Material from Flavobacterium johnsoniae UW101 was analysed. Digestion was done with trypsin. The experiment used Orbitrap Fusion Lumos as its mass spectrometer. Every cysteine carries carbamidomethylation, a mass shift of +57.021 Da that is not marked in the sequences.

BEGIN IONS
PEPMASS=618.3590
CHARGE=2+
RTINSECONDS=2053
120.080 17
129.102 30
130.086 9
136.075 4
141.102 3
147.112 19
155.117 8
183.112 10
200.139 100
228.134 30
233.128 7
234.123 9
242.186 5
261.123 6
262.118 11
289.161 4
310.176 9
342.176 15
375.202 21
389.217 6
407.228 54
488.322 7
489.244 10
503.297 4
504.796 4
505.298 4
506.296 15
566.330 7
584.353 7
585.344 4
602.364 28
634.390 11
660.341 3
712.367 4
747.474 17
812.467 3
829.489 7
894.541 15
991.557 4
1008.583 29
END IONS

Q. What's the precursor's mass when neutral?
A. Result 1234.703 Da; calc: (m/z − 1.00728) × 2.

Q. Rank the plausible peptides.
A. NINFIKVPYK [0.99]

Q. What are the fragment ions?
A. {"y1": 147.112, "y2": 310.176, "y3": 407.228, "y4": 506.296, "y5": 634.390, "y6": 747.474, "y7": 894.541, "y8": 1008.583, "y8++": 504.796, "b2": 228.134, "b3": 342.176, "b4": 489.244, "b7": 829.489, "y1-H2O": 129.102, "y1-NH3": 130.086, "y3-H2O": 389.217, "y8-NH3": 991.557, "b7-NH3": 812.467, "a2": 200.139, "int PY-CO": 233.128, "int NF-CO": 234.123, "int IK": 242.186, "int PY": 261.123, "int NF": 262.118, "int INF": 375.202, "int FIKV": 488.322, "int NFIK": 503.297, "Imm-F": 120.080, "Imm-Y": 136.075, "y8++ isotope": 505.298}

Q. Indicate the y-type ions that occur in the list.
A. y1, y2, y3, y4, y5, y6, y7 and y8.